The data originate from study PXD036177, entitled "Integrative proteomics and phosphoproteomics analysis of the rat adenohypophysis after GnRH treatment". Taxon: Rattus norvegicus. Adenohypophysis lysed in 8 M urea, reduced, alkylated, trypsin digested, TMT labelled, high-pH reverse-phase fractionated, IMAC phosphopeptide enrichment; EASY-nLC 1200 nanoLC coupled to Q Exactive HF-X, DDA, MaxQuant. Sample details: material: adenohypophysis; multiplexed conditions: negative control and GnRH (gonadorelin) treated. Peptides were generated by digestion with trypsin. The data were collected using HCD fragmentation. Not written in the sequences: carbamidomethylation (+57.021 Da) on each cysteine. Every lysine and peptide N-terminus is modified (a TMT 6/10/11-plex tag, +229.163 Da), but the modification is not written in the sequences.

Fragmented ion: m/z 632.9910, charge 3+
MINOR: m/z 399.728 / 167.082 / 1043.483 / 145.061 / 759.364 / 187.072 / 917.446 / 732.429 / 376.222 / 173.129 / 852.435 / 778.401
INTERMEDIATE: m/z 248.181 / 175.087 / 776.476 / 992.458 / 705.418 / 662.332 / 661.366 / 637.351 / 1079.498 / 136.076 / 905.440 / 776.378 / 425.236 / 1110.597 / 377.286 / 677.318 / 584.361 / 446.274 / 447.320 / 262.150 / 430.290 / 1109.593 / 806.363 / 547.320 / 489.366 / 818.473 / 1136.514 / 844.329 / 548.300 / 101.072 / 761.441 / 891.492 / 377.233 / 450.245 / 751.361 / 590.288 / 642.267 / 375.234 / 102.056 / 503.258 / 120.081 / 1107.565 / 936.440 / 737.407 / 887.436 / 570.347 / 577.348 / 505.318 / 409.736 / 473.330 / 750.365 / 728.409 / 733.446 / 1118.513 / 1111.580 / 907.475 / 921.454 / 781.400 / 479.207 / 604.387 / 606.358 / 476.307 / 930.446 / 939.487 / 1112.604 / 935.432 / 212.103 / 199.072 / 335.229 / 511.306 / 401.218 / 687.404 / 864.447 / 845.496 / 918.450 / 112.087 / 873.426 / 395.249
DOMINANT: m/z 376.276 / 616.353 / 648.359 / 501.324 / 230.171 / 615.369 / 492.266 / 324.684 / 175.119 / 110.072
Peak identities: 102.056 (immonium E) | 112.087 (immonium R-NH3) | 175.119 (y1) | 230.171 (cleaved tag) | 262.150 (y2) | 375.234 (y3) | 430.290 (b2) | 446.274 (y4) | 473.330 (a3) | 501.324 (b3) | 547.320 (y5) | 584.361 (b4-CH4SO) | 648.359 (b4) | 661.366 (y6) | 733.446 (a5) | 759.364 (y7-NH3) | 761.441 (b5) | 776.378 (y7) | 818.473 (b6) | 887.436 (y8-H2O) | 905.440 (y8) | 992.458 (y9) | 1079.498 (y10) | 1118.513 (y11-H2O) | 1136.514 (y11)
Peptide call: SLAM[Oxidation]LGSSEDNTALSR (prob. 99%)
Calculated monoisotopic mass: 1895.9461 Da
Intensity explained: 34%
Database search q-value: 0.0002
Protein: Sorting nexin-1 (Snx1, Q99N27)
Precursor neutral mass: 1895.951 Da
Residues the ladder does not order: S1-L2